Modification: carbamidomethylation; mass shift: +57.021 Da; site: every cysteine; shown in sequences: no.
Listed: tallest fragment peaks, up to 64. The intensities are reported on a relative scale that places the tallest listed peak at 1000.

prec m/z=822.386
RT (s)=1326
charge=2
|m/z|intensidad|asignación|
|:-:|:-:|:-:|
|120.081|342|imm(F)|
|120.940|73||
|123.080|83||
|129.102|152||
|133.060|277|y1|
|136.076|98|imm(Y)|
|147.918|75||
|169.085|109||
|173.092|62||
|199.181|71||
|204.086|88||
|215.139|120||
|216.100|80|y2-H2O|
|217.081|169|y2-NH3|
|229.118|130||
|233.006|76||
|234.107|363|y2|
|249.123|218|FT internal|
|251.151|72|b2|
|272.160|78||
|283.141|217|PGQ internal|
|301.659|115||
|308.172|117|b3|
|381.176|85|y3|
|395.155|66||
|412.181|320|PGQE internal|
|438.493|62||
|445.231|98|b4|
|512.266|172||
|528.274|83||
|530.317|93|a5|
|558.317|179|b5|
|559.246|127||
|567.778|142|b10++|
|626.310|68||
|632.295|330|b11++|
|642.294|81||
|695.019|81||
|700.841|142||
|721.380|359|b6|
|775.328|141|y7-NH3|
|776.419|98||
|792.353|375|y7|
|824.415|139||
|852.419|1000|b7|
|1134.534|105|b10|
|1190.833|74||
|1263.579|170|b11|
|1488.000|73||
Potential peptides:
- LHGHLYMPGQEFTN, secure
Modifications: none; Chemical formula: C74H106N20O21S; Bonds covered: 10 of 13; Taxon: Mus musculus; Measured neutral mass: 1642.757 Da; Cleavage: one end was not made by the enzyme; Residues the ladder does not order: L1-H2, P8-Q10

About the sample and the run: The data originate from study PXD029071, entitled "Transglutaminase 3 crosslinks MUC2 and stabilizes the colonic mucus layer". The analysed material came from Mus musculus. Experimental condition: strain: C57BL/6N; material: colonic mucus, MUC2 gel band; genotype: wild type. Digestion protease: trypsin. Instrument: Q Exactive HF.